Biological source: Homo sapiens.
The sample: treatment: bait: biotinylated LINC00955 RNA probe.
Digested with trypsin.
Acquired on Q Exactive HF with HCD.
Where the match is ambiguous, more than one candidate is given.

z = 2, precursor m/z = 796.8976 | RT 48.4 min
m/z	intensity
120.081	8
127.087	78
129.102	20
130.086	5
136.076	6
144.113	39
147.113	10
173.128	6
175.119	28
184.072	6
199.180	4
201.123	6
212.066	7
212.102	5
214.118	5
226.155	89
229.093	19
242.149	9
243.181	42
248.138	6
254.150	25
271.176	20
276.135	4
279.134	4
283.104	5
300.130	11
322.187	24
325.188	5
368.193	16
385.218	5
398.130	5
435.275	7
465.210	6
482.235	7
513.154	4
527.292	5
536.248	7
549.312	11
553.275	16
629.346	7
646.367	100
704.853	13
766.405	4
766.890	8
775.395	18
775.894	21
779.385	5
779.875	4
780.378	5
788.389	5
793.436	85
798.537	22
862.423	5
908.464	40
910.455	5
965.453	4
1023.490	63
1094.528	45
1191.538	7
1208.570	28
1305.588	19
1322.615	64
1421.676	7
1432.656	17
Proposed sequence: K[Carbamyl]VNNADDFPNLFR (prob. 80%); alternatively [Carbamyl]-KVNNADDFPNLFR (prob. 10%)
Protein match: Acetyl-CoA carboxylase 1 (ACACA, Q13085)
Ions assigned for the leading candidate: 120.081 immonium F | 144.113 a1 | 175.119 y1 | 212.102 internal PN | 214.118 internal VN | 229.093 internal NN | 243.181 a2 | 254.150 b2-17 | 271.176 b2 | 300.130 internal NNA | 322.187 y2 | 325.188 internal PNL | 368.193 b3-17 | 385.218 b3 | 435.275 y3 | 465.210 b8-18^2 | 482.235 b4-17 | 549.312 y4 | 553.275 b5-17 | 629.346 y5-17 | 646.367 y5 | 793.436 y6 | 908.464 y7 | 1023.490 y8 | 1094.528 y9 | 1191.538 y10-17 | 1208.570 y10 | 1305.588 y11-17 | 1322.615 y11 | 1421.676 y12